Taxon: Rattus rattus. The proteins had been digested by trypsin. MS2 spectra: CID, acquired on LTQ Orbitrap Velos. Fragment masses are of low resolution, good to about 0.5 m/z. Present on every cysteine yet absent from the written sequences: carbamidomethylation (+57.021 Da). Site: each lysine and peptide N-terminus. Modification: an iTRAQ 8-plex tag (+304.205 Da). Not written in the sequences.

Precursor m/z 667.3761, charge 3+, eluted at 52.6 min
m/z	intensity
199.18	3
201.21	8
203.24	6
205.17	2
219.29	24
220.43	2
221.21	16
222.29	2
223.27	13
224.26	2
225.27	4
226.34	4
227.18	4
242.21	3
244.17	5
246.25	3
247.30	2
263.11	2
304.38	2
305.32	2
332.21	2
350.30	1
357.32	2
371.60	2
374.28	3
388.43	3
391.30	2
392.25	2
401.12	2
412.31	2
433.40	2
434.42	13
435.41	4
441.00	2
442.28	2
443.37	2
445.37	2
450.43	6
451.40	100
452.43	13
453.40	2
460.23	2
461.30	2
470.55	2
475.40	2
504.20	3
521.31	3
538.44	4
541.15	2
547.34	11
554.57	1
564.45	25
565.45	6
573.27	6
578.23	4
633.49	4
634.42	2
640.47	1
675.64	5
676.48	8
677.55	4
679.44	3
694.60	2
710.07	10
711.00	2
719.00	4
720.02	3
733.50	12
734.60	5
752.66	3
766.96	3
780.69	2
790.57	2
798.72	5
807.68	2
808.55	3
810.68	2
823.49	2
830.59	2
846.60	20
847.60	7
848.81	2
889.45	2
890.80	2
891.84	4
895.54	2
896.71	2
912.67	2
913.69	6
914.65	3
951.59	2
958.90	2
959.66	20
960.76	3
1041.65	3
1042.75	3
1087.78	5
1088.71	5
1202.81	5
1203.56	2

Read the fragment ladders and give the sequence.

Neutral precursor mass: 1999.106 Da, from m/z 667.3761 at charge 3+.

y series read C-terminus first; origin at water plus a proton (19.018):
y1 451.40: +432.38 = K(+304.21)
y2 564.45: +113.05 = L/I
y(n) 913.69: +349.24 = a gap (could be W + Y, in either order)
y(n) 1041.65: +127.96 = Q
Whole peptide (MH+) minus the last y ion: 958.46 = a gap, not read here

b ions: N-terminus first, starting mass one proton (1.007):
b2 547.34: +546.33 = a gap (could be E + L/I, or N + Q, after taking off the terminal +304.21, in either order)
b3 676.48: +129.14 = E
b4 733.50: +57.02 = G
b5 846.60: +113.10 = L/I
b6 959.66: +113.06 = L/I
b7 1087.78: +128.12 = Q
b8 1202.81: +115.03 = D

From b 1202.81, y 564.45 and the neutral mass: 233.86 = a gap (could be A + Y, or F + S, or H + P, or M(+15.99) + S, in either order)

Putting the steps together: [gap 546.33]EGLLQD[gap 233.86]LK. This is not a full sequence. Each L may be isoleucine.

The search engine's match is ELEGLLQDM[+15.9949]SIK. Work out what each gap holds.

- [+304.2054]-EL: calculated 546.332, observed 546.33
- M[+15.9949]S: calculated 234.067, observed 233.86
Total: 1999.112 Da calculated, 1999.106 Da from the precursor.

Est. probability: 0.99
Identified fragments:
451.40,y1
564.45,y2
959.66,b6
846.60,b5
452.43,y1 iso1
434.42,b1 or y1-NH3
733.50,b4
547.34,b2
710.07,b10-H2O^2
676.48,b3
847.60,b5 iso1
565.45,y2 iso1
913.69,y5
734.60,b4 iso1
1087.78,b7
1202.81,b8
633.49,y3-H2O
677.55,b3 iso1
1041.65,y6
914.65,y5 iso1
1042.75,y6 iso1
960.76,b6 iso1
433.40,y1-H2O
634.42,y3-H2O iso1